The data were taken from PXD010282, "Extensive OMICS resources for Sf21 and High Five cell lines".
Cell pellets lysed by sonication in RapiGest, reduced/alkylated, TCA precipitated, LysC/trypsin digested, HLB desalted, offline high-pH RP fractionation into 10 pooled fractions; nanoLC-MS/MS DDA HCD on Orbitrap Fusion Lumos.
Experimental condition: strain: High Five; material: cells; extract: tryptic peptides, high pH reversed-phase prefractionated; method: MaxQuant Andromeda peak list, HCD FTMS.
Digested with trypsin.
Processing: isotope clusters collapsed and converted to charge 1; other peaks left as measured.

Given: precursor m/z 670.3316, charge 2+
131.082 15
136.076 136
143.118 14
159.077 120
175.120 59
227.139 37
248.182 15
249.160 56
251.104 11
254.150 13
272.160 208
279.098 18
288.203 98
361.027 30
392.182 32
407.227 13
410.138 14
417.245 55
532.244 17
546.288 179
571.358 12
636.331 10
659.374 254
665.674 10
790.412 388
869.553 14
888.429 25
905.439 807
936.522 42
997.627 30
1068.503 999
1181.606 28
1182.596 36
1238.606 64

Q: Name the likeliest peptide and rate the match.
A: TGLYDMIEELR 0.99

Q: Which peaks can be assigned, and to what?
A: 131.082 [a2]; 136.076 [Y immonium]; 159.077 [b2]; 175.120 [y1]; 251.104 [internal YD-CO]; 254.150 [b3-H2O]; 272.160 [b3]; 279.098 [internal YD]; 288.203 [y2]; 392.182 [internal LYD]; 410.138 [internal YDM]; 417.245 [y3]; 532.244 [b5-H2O]; 546.288 [y4]; 659.374 [y5]; 790.412 [y6]; 905.439 [y7]; 1068.503 [y8]; 1238.606 [y10]

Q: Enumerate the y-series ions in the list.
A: y1, y2, y3, y4, y5, y6, y7, y8 and y10.